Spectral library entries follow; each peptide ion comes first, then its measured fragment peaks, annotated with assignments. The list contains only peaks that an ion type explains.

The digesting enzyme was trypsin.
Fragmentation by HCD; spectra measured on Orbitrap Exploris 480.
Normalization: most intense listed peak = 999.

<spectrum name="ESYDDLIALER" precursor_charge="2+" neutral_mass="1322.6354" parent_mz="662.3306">
<mz>102.055 136.076 175.120 189.088 199.073 217.083 223.110 251.104 279.099 304.164 362.137 394.126 417.249 477.165 481.161 488.286 507.212 592.192 601.370 705.274 714.455 829.483 926.502 944.510 1107.572</mz>
<i>81 805 186 141 146 145 66 62 94 142 76 236 198 146 40 999 42 341 854 73 380 477 40 710 310</i>
<ann>"a1+" "immonium Y" "y1+" "a2+" "b2-H2O+" "b2+" "int SY-CO" "int SY" "int YD" "y2+" "b3-H2O+" "int YDD" "y3+" "b4-H2O+" "int SYDD" "y4+" "int YDDL" "b5-H2O+" "y5+" "b6-H2O+" "y6+" "y7+" "y8-H2O+" "y8+" "y9+"</ann>
</spectrum>
Certainty: 0.99

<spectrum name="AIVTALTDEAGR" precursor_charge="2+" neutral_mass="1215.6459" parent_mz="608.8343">
<mz>157.134 173.093 173.129 175.120 183.113 185.129 201.125 284.199 303.179 367.237 385.247 432.222 438.274 456.282 507.767 547.250 648.298 761.383 832.420 915.456 933.468 1014.533 1032.537</mz>
<i>577 56 88 84 51 645 317 133 67 89 94 160 116 52 60 180 615 682 599 57 999 53 528</i>
<ann>"a2+" "int TA" "int VT-CO" "y1+" "int VT-H2O" "b2+" "int VT" "b3+" "y3+" "b4-H2O+" "b4+" "y4+" "b5-H2O+" "b5+" "y10-H2O++" "y5+" "y6+" "y7+" "y8+" "y9-H2O+" "y9+" "y10-H2O+" "y10+"</ann>
</spectrum>
Certainty: 0.99